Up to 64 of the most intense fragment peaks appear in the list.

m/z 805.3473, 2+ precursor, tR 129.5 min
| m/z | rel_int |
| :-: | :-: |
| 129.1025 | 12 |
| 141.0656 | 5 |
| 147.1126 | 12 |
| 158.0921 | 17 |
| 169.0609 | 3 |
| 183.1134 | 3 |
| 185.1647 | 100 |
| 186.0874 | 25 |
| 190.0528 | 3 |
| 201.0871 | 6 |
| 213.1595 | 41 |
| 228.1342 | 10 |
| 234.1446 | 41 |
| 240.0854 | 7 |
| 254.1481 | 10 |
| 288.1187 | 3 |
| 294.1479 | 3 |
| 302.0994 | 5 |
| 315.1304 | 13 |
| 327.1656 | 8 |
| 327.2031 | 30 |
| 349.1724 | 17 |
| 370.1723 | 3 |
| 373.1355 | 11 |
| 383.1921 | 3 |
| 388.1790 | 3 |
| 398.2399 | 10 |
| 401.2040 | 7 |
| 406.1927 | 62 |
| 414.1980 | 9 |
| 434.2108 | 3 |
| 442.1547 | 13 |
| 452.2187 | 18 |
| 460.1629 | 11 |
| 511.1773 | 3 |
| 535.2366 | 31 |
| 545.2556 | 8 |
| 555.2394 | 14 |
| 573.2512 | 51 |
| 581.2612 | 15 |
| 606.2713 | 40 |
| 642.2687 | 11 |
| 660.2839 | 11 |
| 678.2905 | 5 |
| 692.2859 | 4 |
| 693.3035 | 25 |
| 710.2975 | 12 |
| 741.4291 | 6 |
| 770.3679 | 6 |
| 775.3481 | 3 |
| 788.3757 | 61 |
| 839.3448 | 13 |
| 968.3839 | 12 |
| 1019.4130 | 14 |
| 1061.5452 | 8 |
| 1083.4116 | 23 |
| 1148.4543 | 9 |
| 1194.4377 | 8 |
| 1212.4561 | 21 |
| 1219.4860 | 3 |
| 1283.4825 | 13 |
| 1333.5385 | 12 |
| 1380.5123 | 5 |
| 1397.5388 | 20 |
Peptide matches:
1. VINAEDEEEEGTM(ox)K: 99%
Modified residues: oxidation on M13
Molecular formula: C64H104N16O30S
Calculated mass: 1608.6825 Da
Error: -1.5 ppm
From protein: Serine/threonine-protein kinase 4 (STK4, Q13043)
Position in protein: 369-382
Taxon: Homo sapiens
Residues whose order the peaks leave open: V1-I2, G11-T12
Annotation: y1 147.1126, y2 294.1479, y4 452.2187, y5 581.2612, y6 710.2975, y7 839.3448, y8 968.3839, y9 1083.4116, y10 1212.4561, y11 1283.4825, y12 1397.5388, b2 213.1595, b3 327.2031, b4 398.2399, y1-H2O 129.1025, y4-H2O 434.2108, y6-H2O 692.2859, y7-CH4SO 775.3481, y9-CH4SO 1019.4130, y10-CH4SO 1148.4543, y10-H2O 1194.4377, y12-CH4SO 1333.5385, y12-NH3 1380.5123, a2 185.1647, internal EGT 288.1187, internal NAE 315.1304

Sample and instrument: The sample originates from Homo sapiens. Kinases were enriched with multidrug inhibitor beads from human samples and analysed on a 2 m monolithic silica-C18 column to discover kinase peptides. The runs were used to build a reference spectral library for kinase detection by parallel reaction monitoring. The sample: extract: multidrug inhibitor bead kinase enrichment; method: 2 m monolithic silica-C18 column, Q Exactive. Fragmentation: HCD.